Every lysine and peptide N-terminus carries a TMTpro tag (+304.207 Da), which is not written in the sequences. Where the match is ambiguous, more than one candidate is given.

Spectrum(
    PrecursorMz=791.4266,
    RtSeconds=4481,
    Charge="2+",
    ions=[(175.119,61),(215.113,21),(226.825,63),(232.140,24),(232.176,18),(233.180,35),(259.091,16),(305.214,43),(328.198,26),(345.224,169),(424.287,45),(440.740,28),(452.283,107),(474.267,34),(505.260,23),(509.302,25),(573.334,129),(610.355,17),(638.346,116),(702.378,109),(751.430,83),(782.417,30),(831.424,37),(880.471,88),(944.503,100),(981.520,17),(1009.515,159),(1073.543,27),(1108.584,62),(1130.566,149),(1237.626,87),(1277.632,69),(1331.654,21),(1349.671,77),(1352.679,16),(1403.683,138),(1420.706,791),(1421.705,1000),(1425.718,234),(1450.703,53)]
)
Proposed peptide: FGEIEEVELGR
Certainty: almost certain
Also possible: none
Chemical formula: C64[13C]7H113N15[15N]2O23
Precursor error: +1.0 ppm
Bond coverage: 10 of 10
Measured neutral mass: 1580.839 Da
Residues whose order the peaks leave open: none
Assigned peaks: 175.12 -> y(1), 215.11 -> y(2)-NH3, 232.14 -> y(2), 305.21 -> whole tag, 328.20 -> y(3)-NH3, 345.22 -> y(3), 424.29 -> a(1), 452.28 -> b(1), 474.27 -> y(4), 509.30 -> b(2), 573.33 -> y(5), 610.36 -> a(3), 638.35 -> b(3), 702.38 -> y(6), 751.43 -> b(4), 782.42 -> precursor-H2O^2, 831.42 -> y(7), 880.47 -> b(5), 944.50 -> y(8), 981.52 -> a(6), 1009.52 -> b(6), 1073.54 -> y(9), 1108.58 -> b(7), 1130.57 -> y(10), 1237.63 -> b(8)

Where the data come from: The peptides result from digestion with trypsin. Instrument = Orbitrap Fusion Lumos.